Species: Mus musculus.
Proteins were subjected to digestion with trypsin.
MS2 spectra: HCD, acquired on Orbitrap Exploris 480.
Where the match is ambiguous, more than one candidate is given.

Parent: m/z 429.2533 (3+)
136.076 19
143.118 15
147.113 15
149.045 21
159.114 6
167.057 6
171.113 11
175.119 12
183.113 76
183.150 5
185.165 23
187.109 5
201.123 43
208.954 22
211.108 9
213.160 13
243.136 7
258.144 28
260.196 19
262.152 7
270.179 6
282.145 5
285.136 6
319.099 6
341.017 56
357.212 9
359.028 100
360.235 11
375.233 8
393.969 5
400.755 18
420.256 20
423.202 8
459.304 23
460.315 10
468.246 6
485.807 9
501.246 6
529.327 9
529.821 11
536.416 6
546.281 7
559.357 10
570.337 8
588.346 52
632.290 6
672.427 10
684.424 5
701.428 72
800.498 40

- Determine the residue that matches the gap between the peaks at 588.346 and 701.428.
  Gap of 113.082 observed, consistent with residue mass 113.084 for leucine or isoleucine (L/I).

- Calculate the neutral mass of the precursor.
  Mass (neutral) 1284.738 Da, computed as (m/z − 1.00728) × 3.

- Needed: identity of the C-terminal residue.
  K (lysine).

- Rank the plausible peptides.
  * EVSGIVLEVGRK: confident

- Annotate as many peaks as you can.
  y_1 (147.113) | a_2 (201.123) | b_2-H2O (211.108) | internal SGI (258.144) | internal GIV (270.179) | internal VSGI (357.212) | y_3 (360.235) | y_7 2+ (400.755) | y_4 (459.304) | b_5-H2O (468.246) | y_9 2+ (485.807) | y_10 2+ (529.327) | y_5-H2O (570.337) | y_5 (588.346) | y_6 (701.428) | y_7 (800.498)